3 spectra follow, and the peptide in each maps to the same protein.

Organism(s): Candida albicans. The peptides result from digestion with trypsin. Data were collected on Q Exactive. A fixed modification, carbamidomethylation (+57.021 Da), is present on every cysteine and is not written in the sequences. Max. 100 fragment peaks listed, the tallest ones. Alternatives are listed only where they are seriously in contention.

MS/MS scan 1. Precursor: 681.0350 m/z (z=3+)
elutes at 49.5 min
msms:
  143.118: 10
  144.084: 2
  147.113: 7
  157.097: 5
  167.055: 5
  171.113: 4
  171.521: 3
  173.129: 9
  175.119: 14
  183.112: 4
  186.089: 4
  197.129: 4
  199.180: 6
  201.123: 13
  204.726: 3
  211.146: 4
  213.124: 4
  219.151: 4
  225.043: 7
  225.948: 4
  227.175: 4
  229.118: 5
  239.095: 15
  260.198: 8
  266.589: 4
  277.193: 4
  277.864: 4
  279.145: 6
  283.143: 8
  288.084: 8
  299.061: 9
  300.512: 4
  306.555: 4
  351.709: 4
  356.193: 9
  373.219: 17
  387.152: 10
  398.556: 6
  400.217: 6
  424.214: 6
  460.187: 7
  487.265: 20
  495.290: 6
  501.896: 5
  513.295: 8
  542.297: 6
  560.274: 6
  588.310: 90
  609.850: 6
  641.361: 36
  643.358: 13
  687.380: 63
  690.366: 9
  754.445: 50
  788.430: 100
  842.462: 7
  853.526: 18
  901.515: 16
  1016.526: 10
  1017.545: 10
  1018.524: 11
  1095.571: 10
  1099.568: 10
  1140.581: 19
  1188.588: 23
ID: VGDKIQIVGDDLTVTNPTR - confident
Interpreted peaks: 157.097 [b2] | 173.129 [internal-TV-CO] | 175.119 [y1] | 183.112 [internal-TV-H2O] | 201.123 [internal-TV] | 229.118 [internal-DL] | 288.084 [internal-GDD] | 356.193 [y3-NH3] | 373.219 [y3] | 387.152 [internal-VGDD] | 400.217 [b4] | 487.265 [y4] | 495.290 [b5-H2O] | 513.295 [b5] | 588.310 [y5] | 641.361 [b6] | 687.380 [y6] | 754.445 [b7] | 788.430 [y7] | 853.526 [b8] | 901.515 [y8] | 1016.526 [y9] | 1140.581 [b11] | 1188.588 [y11]

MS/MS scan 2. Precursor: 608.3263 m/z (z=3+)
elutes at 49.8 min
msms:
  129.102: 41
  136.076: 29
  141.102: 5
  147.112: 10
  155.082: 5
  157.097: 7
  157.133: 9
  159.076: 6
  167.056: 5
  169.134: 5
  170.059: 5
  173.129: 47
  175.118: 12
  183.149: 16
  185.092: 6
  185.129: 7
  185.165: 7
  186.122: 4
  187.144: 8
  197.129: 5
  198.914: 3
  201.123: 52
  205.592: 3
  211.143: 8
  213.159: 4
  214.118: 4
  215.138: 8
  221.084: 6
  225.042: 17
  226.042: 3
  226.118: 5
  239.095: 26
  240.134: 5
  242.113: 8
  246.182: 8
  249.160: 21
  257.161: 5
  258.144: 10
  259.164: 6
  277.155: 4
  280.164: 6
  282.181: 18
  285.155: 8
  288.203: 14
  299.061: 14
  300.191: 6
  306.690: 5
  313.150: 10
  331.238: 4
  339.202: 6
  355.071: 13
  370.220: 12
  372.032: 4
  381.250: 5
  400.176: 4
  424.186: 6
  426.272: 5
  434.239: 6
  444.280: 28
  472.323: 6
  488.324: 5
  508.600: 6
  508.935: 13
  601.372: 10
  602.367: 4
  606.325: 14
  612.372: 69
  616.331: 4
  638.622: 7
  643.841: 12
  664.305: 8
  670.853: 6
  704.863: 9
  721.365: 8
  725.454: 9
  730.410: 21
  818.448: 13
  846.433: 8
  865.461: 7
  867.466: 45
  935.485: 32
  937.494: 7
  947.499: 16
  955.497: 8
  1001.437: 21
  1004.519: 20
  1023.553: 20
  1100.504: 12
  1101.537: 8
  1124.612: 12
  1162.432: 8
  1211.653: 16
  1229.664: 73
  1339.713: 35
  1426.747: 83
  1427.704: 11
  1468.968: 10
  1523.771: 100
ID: SIVPSGASTGVHEALELR - confident
Interpreted peaks: 173.129 [a2] | 175.118 [y1] | 201.123 [b2] | 240.134 [internal-TGV-H2O] | 242.113 [internal-PSG] | 258.144 [internal-TGV] | 282.181 [b3-H2O] | 288.203 [y2] | 300.191 [b3] | 313.150 [internal-PSGA] | 434.239 [y7^2+] | 508.600 [y15^3+] | 601.372 [y5] | 606.325 [y11^2+] | 704.863 [y14-H2O^2+] | 730.410 [y6] | 867.466 [y7] | 1023.553 [y9] | 1124.612 [y10] | 1211.653 [y11] | 1339.713 [y13] | 1426.747 [y14] | 1523.771 [y15]

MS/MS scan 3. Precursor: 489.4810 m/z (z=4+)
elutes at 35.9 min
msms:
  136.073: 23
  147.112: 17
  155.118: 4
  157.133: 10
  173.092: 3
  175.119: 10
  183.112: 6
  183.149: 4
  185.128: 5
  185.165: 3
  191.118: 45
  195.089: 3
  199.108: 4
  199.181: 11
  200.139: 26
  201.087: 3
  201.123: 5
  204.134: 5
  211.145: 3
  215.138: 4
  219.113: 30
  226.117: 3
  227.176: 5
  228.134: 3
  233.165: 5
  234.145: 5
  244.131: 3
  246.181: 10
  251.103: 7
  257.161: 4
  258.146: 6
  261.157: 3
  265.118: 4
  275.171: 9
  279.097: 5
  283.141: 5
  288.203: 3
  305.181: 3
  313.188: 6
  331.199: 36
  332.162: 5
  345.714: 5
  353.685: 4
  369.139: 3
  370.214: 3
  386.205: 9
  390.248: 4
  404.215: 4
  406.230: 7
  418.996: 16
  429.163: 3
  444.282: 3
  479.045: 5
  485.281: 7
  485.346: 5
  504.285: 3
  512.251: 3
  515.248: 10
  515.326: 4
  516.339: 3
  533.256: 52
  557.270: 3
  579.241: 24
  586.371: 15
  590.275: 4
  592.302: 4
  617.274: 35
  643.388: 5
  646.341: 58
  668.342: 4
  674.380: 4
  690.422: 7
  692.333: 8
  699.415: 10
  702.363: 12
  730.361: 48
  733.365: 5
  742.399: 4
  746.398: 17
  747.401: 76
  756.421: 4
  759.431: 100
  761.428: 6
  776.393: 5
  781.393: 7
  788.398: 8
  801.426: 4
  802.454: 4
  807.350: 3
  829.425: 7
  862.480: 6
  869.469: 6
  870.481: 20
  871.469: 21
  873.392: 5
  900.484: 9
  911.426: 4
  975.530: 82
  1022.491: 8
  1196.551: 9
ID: DGKYDLDFKNPESDPSK - confident
Interpreted peaks: 136.073 [imm(Y)] | 147.112 [y1] | 234.145 [y2] | 283.141 [b3-H2O] | 313.188 [y3-H2O] | 331.199 [y3] | 515.248 [y5-H2O] | 533.256 [y5] | 579.241 [b5] | 590.275 [b10-NH3^2+] | 807.350 [b7] | 873.392 [y8] | 911.426 [y16-H2O^2+] | 1196.551 [b10]

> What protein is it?
Enolase 1 (ENO1, P30575).

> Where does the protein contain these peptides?
SIVPSGASTGVHEALELR (34-51), DGKYDLDFKNPESDPSK (257-273), VGDKIQIVGDDLTVTNPTR (315-333).

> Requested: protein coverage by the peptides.
Covered: 54 of 440 residues = 12%.